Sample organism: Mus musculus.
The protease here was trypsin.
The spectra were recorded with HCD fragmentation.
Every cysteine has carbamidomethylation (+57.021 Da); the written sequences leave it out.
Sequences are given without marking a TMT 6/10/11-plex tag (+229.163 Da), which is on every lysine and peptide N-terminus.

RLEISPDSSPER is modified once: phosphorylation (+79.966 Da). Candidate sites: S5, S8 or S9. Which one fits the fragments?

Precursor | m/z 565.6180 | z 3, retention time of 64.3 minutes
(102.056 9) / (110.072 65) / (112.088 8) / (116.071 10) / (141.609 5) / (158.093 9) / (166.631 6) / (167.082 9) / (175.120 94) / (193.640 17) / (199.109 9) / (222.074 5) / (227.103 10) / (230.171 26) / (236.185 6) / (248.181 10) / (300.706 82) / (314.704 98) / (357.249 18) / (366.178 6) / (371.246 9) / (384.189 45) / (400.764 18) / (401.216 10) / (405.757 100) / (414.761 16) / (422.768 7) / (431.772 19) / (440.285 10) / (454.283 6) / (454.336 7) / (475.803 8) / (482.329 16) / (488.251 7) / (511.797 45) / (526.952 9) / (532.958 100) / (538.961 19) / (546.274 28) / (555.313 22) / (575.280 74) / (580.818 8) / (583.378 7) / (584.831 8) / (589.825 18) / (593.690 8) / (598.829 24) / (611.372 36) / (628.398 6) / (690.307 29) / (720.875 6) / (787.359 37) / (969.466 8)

It is S5, and not S8, that fits y5 at 575.280, y6 at 690.307 and y7 at 787.359. For y5 at 575.280, y6 at 690.307 and y7 at 787.359, S5 gives a match and placement on S9 gives none. S5 bears the modification, and the peptide is RLEIS(ph)PDSSPER.

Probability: 0.99
Marked peaks: 102.06 E immonium | 112.09 R-NH3 immonium | 158.09 y1-NH3 | 175.12 y1 | 193.64 b1^2+ | 199.11 PE-CO internal | 227.10 PE internal | 230.17 whole tag | 314.70 b3^2+ | 371.25 b4^2+ | 384.19 y3-NH3 | 401.22 y3 | 405.76 b5-H3PO4^2+ | 454.28 b6-H3PO4^2+ | 482.33 b2-NH3 | 488.25 y4 | 511.80 b7-H3PO4^2+ | 532.96 p-H3PO4^3+ | 555.31 b8-H3PO4^2+ | 575.28 y5 | 598.83 b9-H3PO4^2+ | 611.37 b3-NH3 | 628.40 b3 | 690.31 y6 | 787.36 y7 | 969.47 y9-H3PO4